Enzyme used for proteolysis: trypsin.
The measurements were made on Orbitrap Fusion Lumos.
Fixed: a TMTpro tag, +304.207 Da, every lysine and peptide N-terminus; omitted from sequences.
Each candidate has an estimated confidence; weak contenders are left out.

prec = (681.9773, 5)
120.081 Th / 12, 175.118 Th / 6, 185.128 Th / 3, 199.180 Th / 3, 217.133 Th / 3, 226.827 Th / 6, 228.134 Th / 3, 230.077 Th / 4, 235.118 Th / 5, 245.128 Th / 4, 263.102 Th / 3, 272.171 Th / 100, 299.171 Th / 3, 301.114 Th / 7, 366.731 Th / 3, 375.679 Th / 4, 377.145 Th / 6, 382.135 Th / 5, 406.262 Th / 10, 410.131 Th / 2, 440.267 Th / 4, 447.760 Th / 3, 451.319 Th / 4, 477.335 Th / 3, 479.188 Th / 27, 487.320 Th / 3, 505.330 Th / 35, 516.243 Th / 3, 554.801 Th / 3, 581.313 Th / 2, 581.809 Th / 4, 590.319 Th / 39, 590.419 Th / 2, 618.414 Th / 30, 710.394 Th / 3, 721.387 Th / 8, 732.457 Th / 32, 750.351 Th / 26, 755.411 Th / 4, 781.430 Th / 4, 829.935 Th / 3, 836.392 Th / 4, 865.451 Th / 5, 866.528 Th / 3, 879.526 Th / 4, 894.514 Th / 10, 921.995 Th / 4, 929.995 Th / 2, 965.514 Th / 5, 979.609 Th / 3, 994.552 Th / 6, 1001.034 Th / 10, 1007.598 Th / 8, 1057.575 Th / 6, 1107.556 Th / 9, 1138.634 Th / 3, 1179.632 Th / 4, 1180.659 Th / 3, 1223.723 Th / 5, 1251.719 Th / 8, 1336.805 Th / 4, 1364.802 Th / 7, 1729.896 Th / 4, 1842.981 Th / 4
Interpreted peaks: 175.12: y1+ +R; 272.17: y2+ +P; 516.24: y4+ +ED; 750.35: y6+ +PH; 375.68: y6++; 1107.56: y9+ +PFI; 930.00: y16++; 965.51: y17++ +A; 1001.03: y18++ +A; 1057.58: y19++ +I; 406.26: b1+ +T; 505.33: b2+ +V; 618.41: b3+ +I; 732.46: b4+ +N; 879.53: b5+ +F; 994.55: b6+ +D; 1179.63: b8+ +NA; 487.32: b2-H2O+; 477.34: a2+; 590.42: a3+; 185.13: int. AI; 217.13: int. PF-CO; 228.13: int. IN; 230.08: int. DN; 235.12: int. PH; 245.13: int. PF; 263.10: int. FD; 299.17: int. NAI; 301.11: int. DNA; 377.15: int. NFD; 382.14: int. HED; 479.19: int. PHED; 120.08: imm. F
Proposed peptide: TVINFDNAIIAAGSRPIQLPFIPHEDPR, probability 0.99
Mods: only the fixed ones; Formula: C149[13C]7H246N40[15N]2O43; Calculated mass: 3404.8529 Da; Mass error: -0.8 ppm; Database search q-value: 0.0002; Observed mass: 3404.850 Da; Stretches of unproven order: N7-A8, G13-L19, P20-I22, P23-H24, E25-D26